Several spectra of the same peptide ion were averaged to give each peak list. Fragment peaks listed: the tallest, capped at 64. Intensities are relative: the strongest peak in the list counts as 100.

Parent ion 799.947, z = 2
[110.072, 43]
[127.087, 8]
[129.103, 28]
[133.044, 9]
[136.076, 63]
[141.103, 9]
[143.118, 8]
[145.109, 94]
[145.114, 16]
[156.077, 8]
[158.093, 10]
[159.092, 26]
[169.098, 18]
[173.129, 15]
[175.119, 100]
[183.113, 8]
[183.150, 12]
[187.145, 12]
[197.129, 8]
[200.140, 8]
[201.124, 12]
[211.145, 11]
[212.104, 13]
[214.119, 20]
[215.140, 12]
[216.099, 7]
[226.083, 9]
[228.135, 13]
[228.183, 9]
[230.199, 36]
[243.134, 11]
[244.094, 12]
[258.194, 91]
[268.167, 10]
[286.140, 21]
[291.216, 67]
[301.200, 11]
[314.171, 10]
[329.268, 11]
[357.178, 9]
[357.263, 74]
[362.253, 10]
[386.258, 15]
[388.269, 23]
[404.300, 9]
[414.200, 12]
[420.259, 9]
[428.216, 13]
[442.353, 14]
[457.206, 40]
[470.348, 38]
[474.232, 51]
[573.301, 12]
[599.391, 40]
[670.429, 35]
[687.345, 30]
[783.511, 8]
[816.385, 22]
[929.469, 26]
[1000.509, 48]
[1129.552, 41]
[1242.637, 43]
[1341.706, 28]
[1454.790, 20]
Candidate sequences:
#1 (+144.10)-LVLEALENVPSDR (0.99)
Formula: C67[13C]3H119N18[15N]O23 | Calculated monoisotopic mass: 1597.8797 Da | Matched intensity: 64%
Assignments: 145.11 (intact tag), 158.09 (y1-NH3), 175.12 (y1), 197.13 (int(VP)), 214.12 (int(NV)), 215.14 (int(LE-CO)), 216.10 (int(EN-CO)), 226.08 (int(EN-H2O)), 230.20 (a1), 243.13 (int(LE)), 244.09 (int(EN)), 258.19 (b1), 314.17 (int(LEA)), 329.27 (a2), 357.18 (int(LEN)), 357.26 (b2), 428.22 (int(ALEN)), 442.35 (a3), 457.21 (y4-NH3), 470.35 (b3), 474.23 (y4), 573.30 (y5), 599.39 (b4), 670.43 (b5), 687.35 (y6), 783.51 (b6), 816.39 (y7), 929.47 (y8), 1000.51 (y9), 1129.55 (y10), 1242.64 (y11), 1341.71 (y12)

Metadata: The sample was prepared from Plasmodium falciparum. The spectra were recorded with HCD fragmentation.